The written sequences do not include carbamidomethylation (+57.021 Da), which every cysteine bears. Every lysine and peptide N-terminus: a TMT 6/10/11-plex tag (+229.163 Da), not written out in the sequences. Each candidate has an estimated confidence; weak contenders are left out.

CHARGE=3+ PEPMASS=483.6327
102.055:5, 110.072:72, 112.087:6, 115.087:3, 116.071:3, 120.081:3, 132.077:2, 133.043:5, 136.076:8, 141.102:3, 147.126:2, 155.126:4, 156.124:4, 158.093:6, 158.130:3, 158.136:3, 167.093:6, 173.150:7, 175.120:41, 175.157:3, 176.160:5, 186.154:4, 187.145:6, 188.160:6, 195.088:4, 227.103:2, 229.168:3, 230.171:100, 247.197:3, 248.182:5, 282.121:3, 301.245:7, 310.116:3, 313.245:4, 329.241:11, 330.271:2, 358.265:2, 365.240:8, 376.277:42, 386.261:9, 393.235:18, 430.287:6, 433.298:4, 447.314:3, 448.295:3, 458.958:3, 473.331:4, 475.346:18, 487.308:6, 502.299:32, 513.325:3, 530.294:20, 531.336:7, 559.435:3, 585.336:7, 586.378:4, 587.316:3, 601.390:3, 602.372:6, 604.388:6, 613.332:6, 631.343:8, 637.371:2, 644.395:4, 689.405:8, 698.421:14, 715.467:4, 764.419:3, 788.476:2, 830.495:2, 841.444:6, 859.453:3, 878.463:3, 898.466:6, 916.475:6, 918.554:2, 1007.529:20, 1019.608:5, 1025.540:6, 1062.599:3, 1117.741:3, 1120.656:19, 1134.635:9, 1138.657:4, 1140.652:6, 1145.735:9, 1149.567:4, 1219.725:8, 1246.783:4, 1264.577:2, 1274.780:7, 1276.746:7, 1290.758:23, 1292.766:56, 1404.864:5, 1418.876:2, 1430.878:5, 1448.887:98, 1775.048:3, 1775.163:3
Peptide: VTTASVKER - 99%
PTMs: only the fixed ones | Elemental formula: C57[13C]8H115N15[15N]2O19 | Calculated mass: 1447.8764 Da | Precursor mass error: -0.1 ppm | Bonds covered: 8 of 8 | Protein match: Stalled ribosome sensor GCN1 (GCN1, Q92616) | Residues: 18-26 | Stretches of unproven order: none
Annotated peaks: 175.120 y1+, 918.554 y6+, 1019.608 y7+, 1120.656 y8+, 329.241 b1+, 430.287 b2+, 531.336 b3+, 602.372 b4+, 689.405 b5+, 788.476 b6+, 1145.735 b7+, 1274.780 b8+, 158.093 y1-NH3+, 644.395 y3-NH3+, 830.495 y5-NH3+, 513.325 b3-H2O+, 301.245 a1+, 1117.741 a7+, 1246.783 a8+, 1448.887 parent+, 102.055 imm E, 112.087 imm R-NH3, 230.171 tag ion

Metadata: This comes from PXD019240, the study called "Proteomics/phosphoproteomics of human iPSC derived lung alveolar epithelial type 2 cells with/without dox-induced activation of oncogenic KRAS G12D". The sample was taken from Homo sapiens. The peptides result from digestion with trypsin. Spectra from Q Exactive HF-X. Fragments with a clear isotope pattern were recalculated as singly charged ions.